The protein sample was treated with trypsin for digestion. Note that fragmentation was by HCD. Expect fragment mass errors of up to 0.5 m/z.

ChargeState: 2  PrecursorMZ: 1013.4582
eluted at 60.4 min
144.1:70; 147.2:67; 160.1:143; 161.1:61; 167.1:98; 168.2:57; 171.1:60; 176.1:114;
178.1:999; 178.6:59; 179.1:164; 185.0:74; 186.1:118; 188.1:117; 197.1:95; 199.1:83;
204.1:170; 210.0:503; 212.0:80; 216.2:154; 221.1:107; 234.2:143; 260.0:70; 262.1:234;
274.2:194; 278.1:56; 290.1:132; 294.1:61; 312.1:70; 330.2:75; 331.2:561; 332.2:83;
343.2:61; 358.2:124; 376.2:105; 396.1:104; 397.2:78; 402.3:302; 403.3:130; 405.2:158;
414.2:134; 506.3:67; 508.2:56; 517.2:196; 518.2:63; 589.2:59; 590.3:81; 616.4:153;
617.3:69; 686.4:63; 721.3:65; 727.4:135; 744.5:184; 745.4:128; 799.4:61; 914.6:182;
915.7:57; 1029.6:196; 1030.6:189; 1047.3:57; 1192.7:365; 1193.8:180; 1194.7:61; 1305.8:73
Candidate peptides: {"NTC(+57.02)EDTLYDGIQVDAPSK": 0.99}
Elemental formula: C84H132N22O34S; Share of listed intensity explained: 40%; Bond coverage: 13 of 17; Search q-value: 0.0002; Neutral mass: 2024.902 Da
Fragment matches: 147.2: y1+, 234.2: y2+, 331.2: y3+, 402.3: y4+, 517.2: y5+, 616.4: y6+, 744.5: y7+, 914.6: y9+, 1029.6: y10+, 1192.7: y11+, 1305.8: y12+, 216.2: b2+, 376.2: b3+, 721.3: b6+, 727.4: y7-NH3+, 506.3: y10-H2O++, 199.1: b2-NH3+, 358.2: b3-H2O+, 188.1: a2+, 518.2: y5+ M+1, 617.3: y6+ M+1, 915.7: y9+ M+1, 1193.8: y11+ M+1